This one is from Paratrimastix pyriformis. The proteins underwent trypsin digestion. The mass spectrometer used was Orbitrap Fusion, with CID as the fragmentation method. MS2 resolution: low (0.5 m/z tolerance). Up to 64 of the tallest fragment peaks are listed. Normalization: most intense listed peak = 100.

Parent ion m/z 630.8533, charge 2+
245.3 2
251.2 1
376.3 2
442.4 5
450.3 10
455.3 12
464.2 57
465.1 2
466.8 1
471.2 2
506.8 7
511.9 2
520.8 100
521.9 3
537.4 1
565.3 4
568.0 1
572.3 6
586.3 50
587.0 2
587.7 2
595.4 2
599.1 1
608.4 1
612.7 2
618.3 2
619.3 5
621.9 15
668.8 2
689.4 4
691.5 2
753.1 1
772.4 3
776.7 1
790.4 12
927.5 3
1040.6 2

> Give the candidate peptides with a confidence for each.
[TMT6plex]-IAGFATHLMA 0.99

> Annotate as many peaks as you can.
572.3 (y5); 618.3 (b4); 689.4 (b5); 927.5 (b7); 464.2 (b7++); 520.8 (b8++); 586.3 (b9++); 455.3 (b7-H2O++); 790.4 (b6 or y7); 621.9 (p-H2O++)

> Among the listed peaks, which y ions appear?
y5.

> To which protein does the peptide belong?
40S ribosomal protein S17-B (PAPYR_7054, A0ABQ8UDV4), residues 252 to 261.